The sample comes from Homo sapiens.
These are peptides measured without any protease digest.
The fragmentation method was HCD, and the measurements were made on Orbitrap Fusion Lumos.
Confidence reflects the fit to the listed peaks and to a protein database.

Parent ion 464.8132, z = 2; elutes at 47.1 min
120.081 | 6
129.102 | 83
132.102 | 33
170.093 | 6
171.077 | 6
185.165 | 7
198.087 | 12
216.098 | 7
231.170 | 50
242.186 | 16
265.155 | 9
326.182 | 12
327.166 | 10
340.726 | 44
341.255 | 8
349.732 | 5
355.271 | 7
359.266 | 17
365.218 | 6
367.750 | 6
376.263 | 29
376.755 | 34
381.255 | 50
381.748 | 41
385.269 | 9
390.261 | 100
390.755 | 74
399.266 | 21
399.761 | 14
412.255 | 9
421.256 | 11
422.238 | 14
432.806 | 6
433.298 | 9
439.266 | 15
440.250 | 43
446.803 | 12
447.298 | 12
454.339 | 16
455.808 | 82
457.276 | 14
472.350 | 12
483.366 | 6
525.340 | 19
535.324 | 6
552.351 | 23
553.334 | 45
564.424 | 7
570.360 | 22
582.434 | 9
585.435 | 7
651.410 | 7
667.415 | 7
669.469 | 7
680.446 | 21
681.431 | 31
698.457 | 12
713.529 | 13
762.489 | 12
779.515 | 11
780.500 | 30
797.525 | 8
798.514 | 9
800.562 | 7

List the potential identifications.
QSKILKVI
Confidence: very strong, 99%
Also possible: n/a

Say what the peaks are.
m/z 132.102: y_1
m/z 198.087: b_2-H2O
m/z 216.098: b_2
m/z 231.170: y_2
m/z 242.186: int KI
m/z 326.182: b_3-H2O
m/z 327.166: b_3-NH3
m/z 340.726: b_6-H2O^2
m/z 341.255: y_3-H2O
m/z 349.732: b_6^2
m/z 355.271: int KIL
m/z 359.266: y_3
m/z 390.261: b_7-H2O^2
m/z 390.755: b_7-NH3^2
m/z 399.266: b_7^2
m/z 439.266: b_4-H2O
m/z 440.250: b_4-NH3
m/z 454.339: y_4-H2O
m/z 455.808: parent-H2O^2
m/z 457.276: b_4
m/z 472.350: y_4
m/z 483.366: int KILK
m/z 552.351: b_5-H2O
m/z 553.334: b_5-NH3
m/z 570.360: b_5
m/z 585.435: y_5
m/z 680.446: b_6-H2O
m/z 681.431: b_6-NH3
m/z 698.457: b_6
m/z 713.529: y_6
m/z 779.515: b_7-H2O
m/z 780.500: b_7-NH3
m/z 797.525: b_7
m/z 800.562: y_7

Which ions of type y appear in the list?
y1, y2, y3, y4, y5, y6 and y7.